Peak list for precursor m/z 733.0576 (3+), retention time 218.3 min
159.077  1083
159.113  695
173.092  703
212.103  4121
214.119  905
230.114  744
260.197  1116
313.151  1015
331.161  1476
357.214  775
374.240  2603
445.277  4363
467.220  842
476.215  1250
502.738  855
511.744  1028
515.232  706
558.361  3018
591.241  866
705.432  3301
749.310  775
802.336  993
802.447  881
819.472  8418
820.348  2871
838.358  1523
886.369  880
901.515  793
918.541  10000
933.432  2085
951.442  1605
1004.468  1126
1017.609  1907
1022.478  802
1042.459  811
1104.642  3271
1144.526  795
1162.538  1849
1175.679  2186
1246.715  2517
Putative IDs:
* GTATYDGTAIAASVVNFLANLK (prob. 0.99)
Chemical formula: C98H157N25O32 | Precursor error: +3.8 ppm | Share of listed intensity explained: 90% | Bond coverage: 15 of 21 | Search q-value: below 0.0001 | Protein: Probable DNA mismatch repair protein Msh6 (Msh6, Q9VUM0) | Protein positions: 1042-1063 | Neutral mass: 2196.151 Da | Order not fixed by the main ion series: G1-T2, Y5-A9, L21-K22
Annotated peaks:
- 159.077: b2
- 173.092: int TA
- 212.103: b3-H2O
- 214.119: int VN
- 230.114: b3
- 260.197: y2
- 313.151: b4-H2O
- 331.161: b4
- 357.214: y3-NH3
- 374.240: y3
- 445.277: y4
- 476.215: b5-H2O
- 558.361: y5
- 591.241: b6-H2O
- 705.432: y6
- 749.310: b8-H2O
- 802.447: y7-NH3
- 819.472: y7
- 820.348: b9-H2O
- 838.358: b9
- 901.515: y8-NH3
- 918.541: y8
- 933.432: b10-H2O
- 951.442: b10
- 1004.468: b11-H2O
- 1017.609: y9
- 1022.478: b11
- 1104.642: y10
- 1162.538: b13-H2O
- 1175.679: y11
- 1246.715: y12

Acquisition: The sample was taken from Drosophila melanogaster. Sample conditions: strain: S2R+; material: cells; genotype: control knockdown (lacZ dsRNA). Cleavage enzyme: trypsin. Instrument = Q Exactive Plus; fragmentation = HCD.